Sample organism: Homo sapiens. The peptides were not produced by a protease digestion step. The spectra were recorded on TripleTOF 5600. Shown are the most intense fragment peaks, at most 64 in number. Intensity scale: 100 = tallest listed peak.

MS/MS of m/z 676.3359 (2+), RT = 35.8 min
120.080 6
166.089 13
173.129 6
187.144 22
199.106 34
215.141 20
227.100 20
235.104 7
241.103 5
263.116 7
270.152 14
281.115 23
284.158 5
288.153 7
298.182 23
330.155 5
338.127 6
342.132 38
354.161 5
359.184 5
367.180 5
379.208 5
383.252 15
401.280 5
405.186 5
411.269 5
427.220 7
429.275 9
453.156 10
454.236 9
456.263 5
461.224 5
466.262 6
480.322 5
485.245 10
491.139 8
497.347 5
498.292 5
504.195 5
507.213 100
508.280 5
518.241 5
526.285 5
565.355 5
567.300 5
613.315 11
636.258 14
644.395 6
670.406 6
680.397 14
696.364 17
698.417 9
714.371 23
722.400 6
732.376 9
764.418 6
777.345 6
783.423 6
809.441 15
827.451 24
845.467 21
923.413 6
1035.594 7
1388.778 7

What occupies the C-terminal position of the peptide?
Phenylalanine [F].

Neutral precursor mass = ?
That works out to 1350.657 Da: (m/z − 1.00728) × 2.

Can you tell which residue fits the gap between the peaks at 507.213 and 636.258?
The two peaks differ by 129.045; this matches glutamate (E), residue mass 129.043.

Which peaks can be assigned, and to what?
y1 +F: 166.089
y2 +D: 281.115
y4 +PE: 507.213
y5 +E: 636.258
y8 +SSL: 923.413
b2 +TL: 215.141
b4 +TI: 429.275
b8: 845.467
b3-H2O: 298.182
b4-H2O: 411.269
b5-H2O: 498.292
b7-H2O: 698.417
b8-H2O: 827.451
a2: 187.144
a4: 401.280
int. PED: 342.132
int. SLEP: 427.220
imm F: 120.080

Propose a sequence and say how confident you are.
TLTISSLEPEDF
Confidence: 0.99

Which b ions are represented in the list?
b2, b4 and b8.

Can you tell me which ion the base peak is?
The annotation at m/z 507.213 is y4, which stands for the last 4 residues (PEDF), charge 1+.

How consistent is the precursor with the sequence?
That is an error of +1.3 ppm, since the calculated m/z is 676.3350.